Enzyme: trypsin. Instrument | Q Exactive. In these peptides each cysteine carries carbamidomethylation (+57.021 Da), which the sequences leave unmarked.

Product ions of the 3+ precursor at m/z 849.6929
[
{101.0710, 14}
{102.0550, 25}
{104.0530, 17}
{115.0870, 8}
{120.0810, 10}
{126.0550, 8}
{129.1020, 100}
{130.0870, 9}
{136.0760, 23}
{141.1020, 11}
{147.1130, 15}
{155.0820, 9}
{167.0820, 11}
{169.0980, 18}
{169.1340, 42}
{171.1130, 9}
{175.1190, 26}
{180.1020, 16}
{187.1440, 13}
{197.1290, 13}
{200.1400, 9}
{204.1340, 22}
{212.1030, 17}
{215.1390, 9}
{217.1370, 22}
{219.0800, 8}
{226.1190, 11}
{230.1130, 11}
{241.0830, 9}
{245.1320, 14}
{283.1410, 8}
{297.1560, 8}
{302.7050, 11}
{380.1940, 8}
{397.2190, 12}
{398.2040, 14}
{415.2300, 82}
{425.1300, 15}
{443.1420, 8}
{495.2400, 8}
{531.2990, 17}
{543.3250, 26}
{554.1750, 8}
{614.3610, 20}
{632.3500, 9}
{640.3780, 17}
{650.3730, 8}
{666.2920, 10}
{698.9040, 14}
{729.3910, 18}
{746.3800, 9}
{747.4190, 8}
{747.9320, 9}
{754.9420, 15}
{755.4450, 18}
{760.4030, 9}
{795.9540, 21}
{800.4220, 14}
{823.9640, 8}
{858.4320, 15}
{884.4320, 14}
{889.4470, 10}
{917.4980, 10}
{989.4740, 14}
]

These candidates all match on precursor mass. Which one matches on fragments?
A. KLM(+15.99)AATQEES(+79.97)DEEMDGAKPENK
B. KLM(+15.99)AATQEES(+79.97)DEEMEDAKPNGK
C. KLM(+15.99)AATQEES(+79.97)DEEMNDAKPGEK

The peptide is KLM(+15.99)AATQEES(+79.97)DEEMEDAKPNGK (B). Looking at matched b and y ions, we get 8 for A, 13 for B and 8 for C.

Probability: 0.99
Annotation:
101.07	immonium Q
102.06	immonium E
104.05	immonium M
129.10	y1-H2O
130.09	y1-NH3
147.11	y1
204.13	y2
397.22	y4-H2O
398.20	y4-NH3
415.23	y4
495.24	y9 2+
531.30	b5
543.33	y5
614.36	y6
632.35	b6
666.29	b12-H3PO4 2+
729.39	y7
760.40	b7
858.43	y8
889.45	b8
989.47	y9